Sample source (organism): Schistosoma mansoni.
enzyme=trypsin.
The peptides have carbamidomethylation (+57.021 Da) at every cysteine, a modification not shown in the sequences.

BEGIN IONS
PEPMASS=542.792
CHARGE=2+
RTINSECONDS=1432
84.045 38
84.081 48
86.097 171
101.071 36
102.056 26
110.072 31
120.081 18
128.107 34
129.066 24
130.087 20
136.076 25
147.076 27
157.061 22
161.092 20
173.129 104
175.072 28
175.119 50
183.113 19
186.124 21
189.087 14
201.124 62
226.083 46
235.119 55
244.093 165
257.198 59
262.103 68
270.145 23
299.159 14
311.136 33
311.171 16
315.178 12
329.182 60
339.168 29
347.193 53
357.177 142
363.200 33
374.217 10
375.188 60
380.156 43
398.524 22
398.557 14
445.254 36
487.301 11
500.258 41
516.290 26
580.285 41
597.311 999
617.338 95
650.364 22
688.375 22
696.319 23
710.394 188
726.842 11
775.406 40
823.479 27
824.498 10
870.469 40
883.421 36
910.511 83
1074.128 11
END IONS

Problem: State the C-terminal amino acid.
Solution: Arginine [R].

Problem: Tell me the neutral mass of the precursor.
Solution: 1083.569 Da, obtained as 2 × (m/z − 1.00728).

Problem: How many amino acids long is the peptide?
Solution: The peptide is 10 residues long.

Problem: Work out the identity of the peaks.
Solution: Imm-L/I = 86.097, Imm-H = 110.072, a2 = 147.076, b2-H2O = 157.061, ST-CO internal = 161.092, SI-CO internal = 173.129, b2 = 175.072, y1 = 175.119, SI-H2O internal = 183.113, ST internal = 189.087, SI internal = 201.124, PH internal = 235.119, b3-H2O = 244.093, b3 = 262.103, y5++ = 299.159, a4 = 347.193, b4-H2O = 357.177, y3 = 363.200, b4 = 375.188, y4 = 500.258, y5-NH3 = 580.285, y5 = 597.311, y6 = 710.394, y7 = 823.479, y8 = 910.511

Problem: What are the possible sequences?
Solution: SSSIIPHSTR
Chance of being right: 99%

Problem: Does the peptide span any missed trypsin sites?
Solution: No.